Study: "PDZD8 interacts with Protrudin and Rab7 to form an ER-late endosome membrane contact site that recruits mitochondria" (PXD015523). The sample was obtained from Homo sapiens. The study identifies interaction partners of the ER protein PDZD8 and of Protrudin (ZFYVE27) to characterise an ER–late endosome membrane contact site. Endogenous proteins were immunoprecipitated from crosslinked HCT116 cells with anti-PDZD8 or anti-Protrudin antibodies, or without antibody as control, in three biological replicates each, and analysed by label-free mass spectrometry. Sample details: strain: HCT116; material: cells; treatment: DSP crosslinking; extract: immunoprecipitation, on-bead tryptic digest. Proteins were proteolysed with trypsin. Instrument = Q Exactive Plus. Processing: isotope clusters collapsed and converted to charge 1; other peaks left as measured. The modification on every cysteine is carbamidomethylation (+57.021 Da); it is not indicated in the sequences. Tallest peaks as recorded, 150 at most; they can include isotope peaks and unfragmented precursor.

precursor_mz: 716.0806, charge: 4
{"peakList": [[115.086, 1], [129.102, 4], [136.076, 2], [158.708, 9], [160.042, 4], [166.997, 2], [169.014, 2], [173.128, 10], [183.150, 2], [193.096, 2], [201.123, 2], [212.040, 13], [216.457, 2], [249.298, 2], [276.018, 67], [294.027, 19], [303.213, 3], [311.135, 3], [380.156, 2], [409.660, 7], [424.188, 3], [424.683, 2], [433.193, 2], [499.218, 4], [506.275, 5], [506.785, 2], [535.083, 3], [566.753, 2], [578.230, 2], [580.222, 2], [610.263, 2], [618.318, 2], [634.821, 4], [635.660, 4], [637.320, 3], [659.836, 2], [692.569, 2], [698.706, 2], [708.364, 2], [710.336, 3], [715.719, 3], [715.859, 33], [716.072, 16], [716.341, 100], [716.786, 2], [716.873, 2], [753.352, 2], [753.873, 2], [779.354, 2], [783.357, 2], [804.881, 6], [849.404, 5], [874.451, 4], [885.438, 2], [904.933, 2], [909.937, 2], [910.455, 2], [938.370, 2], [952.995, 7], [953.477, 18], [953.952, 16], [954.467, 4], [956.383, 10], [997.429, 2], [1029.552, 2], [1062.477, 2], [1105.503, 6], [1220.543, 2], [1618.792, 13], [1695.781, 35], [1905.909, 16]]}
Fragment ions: 303.21 (y2 +KR); 637.32 (y11^2+); 804.88 (y14^2+ +GDY); 1695.78 (y15 +S); 904.93 (y16^2+ +L); 1905.91 (y17 +P); 201.12 (b2 +TV); 956.38 (b8); 710.34 (y12-NH3^2+); 938.37 (b8-H2O); 173.13 (a2); 136.08 (imm Y)
Best candidate: TVQHQDCSPLSGDYVIEDVQGDDKR
Conf.: 90%
Monoisotopic mass: 2860.2934 Da
Mass error: -0.0 ppm
Matched intensity: 18%
Backbone bonds with an ion: 7 of 24
From protein: eEF1A lysine and N-terminal methyltransferase (METTL13, Q8N6R0)
Location: 385-409
Organism: Homo sapiens